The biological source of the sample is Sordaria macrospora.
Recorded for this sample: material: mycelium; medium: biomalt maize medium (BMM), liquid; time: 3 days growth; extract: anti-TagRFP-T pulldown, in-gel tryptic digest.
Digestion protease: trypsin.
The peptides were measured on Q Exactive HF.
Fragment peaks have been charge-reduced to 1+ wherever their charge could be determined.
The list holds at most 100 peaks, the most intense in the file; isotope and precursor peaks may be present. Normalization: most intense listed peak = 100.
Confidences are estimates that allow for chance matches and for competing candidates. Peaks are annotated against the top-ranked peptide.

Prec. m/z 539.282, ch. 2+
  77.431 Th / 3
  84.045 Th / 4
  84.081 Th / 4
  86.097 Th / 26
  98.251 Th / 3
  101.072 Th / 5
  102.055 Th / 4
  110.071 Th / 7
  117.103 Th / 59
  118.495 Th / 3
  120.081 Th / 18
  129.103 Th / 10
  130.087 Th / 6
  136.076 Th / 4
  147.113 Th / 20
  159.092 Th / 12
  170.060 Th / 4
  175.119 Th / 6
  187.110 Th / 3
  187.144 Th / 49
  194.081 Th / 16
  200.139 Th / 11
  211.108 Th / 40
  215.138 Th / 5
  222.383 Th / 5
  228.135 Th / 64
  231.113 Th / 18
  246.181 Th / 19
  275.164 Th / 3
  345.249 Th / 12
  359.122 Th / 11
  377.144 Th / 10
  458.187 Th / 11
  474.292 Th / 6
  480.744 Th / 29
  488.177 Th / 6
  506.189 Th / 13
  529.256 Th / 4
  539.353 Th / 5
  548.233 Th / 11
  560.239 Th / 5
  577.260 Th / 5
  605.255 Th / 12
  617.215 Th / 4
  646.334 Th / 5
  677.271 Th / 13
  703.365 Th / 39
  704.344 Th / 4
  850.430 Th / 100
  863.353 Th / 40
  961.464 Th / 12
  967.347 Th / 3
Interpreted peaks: 84.045 is imm(E-H2O), 84.081 is imm(K-NH3), 101.072 is imm(Q), 102.055 is imm(E), 120.081 is imm(F), 129.103 is y1-H2O, 130.087 is y1-NH3, 147.113 is y1, 200.139 is a2, 211.108 is b2-NH3, 228.135 is b2, 246.181 is y2, 345.249 is y3, 359.122 is int GGDE, 377.144 is int FGGD, 474.292 is y4, 480.744 is y9-H2O(2+), 646.334 is y6, 703.365 is y7, 850.430 is y8, 961.464 is y9-NH3
Peptide call: VQFGGDEVVK 99%
PTMs: none
Elemental formula: C48H76N12O16
Monoisotopic mass: 1076.5502 Da
Bond coverage: 7 of 9
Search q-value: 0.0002
Measured neutral mass: 1076.549 Da
Order not shown by the fragments: V1-Q2, G5-D6